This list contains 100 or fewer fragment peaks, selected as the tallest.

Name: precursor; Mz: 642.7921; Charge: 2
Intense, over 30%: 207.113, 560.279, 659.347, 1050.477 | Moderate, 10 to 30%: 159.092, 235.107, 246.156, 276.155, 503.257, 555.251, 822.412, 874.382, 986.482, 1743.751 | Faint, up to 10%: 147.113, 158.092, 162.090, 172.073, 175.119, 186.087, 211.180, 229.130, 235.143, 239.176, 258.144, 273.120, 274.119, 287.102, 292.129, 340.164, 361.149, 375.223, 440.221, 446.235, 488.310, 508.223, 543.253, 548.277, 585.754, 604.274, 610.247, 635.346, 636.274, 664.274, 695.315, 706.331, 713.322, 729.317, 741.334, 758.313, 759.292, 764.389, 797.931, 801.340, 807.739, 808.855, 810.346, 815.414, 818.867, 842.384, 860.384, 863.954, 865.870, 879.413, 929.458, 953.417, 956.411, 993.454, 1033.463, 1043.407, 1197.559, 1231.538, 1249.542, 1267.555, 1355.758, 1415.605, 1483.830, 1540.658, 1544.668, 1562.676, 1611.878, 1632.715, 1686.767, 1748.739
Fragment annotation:
* 147.113 = y1
* 207.113 = a2
* 235.107 = b2
* 258.144 = y2-H2O
* 274.119 = b3-H2O
* 276.155 = y2
* 292.129 = b3
* 375.223 = y3
* 488.310 = y4
* 635.346 = y5
* 764.389 = y6
* 815.414 = y7-CH4SO
* 879.413 = y7
* 929.458 = y8-CH4SO
* 986.482 = y9-CH4SO
* 993.454 = y8
* 1033.463 = y9-NH3
* 1050.477 = y9
* 1197.559 = y10
Peptide: SFGNDEM[Oxidation]LVEK
Probability correct: 99%
Alternatives: none in contention
Monoisotopic mass: 1283.5704 Da | Intensity explained: 42% | Protein: Methylcrotonoyl-CoA carboxylase subunit alpha, mitochondrial (mccc-1, O45430) | Residues whose order the peaks leave open: none

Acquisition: Derived from Caenorhabditis elegans. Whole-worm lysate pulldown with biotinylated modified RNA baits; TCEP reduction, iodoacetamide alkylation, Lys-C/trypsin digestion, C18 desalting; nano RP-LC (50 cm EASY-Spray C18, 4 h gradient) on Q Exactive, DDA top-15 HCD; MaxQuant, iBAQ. The protein sample was treated with trypsin for digestion. The data come from Q Exactive. These are deconvoluted peaks, so an ion of higher charge, the precursor included, can appear at its 1+ m/z.